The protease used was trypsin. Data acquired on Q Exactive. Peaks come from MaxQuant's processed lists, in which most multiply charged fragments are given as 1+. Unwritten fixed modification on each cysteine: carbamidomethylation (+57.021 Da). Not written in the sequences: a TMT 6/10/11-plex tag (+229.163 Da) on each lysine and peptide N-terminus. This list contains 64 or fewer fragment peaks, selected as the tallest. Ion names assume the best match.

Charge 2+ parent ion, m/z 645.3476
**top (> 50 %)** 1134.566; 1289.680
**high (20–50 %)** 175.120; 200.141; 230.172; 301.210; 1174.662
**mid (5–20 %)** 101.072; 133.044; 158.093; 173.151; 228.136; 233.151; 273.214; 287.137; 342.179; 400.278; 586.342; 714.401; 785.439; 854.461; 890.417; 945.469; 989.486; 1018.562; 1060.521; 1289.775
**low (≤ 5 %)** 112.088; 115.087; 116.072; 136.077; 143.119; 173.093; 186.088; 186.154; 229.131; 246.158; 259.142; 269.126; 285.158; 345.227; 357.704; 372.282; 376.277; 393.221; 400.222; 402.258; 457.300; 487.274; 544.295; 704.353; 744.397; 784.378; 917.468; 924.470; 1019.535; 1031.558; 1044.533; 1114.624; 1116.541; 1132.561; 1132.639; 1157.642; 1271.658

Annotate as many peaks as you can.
{"y1": 175.120, "y2": 246.158, "y3": 345.227, "y6": 704.353, "y8": 890.417, "y9": 989.486, "b1": 301.210, "b2": 400.278, "b3": 457.300, "b4": 586.342, "b5": 714.401, "b6": 785.439, "b7": 945.469, "b8": 1044.533, "y1-NH3": 158.093, "y2-NH3": 229.131, "a1": 273.214, "a2": 372.282, "imm Q": 101.072, "imm R-NH3": 112.088, "imm C(cam)": 133.044, "tag ion": 230.172}

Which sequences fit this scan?
AVGEQACVAR
Confidence: 99%
Could also be: nothing close

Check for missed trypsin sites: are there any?
No missed sites.